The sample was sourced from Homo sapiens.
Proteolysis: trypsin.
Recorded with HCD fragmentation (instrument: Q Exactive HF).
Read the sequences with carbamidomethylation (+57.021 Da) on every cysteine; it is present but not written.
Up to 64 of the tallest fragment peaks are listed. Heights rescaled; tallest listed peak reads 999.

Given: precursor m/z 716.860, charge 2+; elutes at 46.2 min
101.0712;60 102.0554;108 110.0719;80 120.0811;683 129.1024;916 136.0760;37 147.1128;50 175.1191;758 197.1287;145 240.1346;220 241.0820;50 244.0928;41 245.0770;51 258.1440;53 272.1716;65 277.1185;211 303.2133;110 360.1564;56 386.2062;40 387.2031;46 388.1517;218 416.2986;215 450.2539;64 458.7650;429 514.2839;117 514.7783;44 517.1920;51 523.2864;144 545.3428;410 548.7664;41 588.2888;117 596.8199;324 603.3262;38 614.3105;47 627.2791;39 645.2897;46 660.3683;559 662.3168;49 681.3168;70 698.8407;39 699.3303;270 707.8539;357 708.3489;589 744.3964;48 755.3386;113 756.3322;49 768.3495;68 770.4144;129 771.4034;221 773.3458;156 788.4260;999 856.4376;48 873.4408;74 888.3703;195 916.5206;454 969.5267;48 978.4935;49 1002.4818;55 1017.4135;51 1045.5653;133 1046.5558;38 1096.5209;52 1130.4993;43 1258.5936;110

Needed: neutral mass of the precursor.
By the relation M = (m/z − 1.00728) × 2, M is 1431.705 Da.

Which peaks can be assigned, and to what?
mz,ion
175.12,y1
303.21,y2
416.30,y3
545.34,y4
660.37,y5
788.43,y6
916.52,y7
458.77,y7^2+
1045.57,y8
523.29,y8^2+
596.82,y9^2+
241.08,b2
388.15,b3
517.19,b4
645.29,b5
773.35,b6
888.37,b7
1017.41,b8
1130.50,b9
1258.59,b10
770.41,y6-H2O
771.40,y6-NH3
386.21,y6-NH3^2+
450.25,y7-NH3^2+
514.28,y8-H2O^2+
627.28,b5-H2O
755.34,b6-H2O
360.16,a3
707.85,prec-H2O^2+
708.35,prec-NH3^2+
240.13,int(EK-H2O)
244.09,int(QD)
245.08,int(DE)
258.14,int(EK)
277.12,int(EF)
101.07,imm(Q)
102.06,imm(E)
120.08,imm(F)

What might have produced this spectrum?
(pyro)-QEFEKQDELKR (prob. 99%)

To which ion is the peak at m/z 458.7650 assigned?
It is y7^2+ at m/z 458.7650: the last 7 residues (KQDELKR), charge 2+.

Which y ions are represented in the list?
y1, y2, y3, y4, y5, y6, y7, y8 and y9.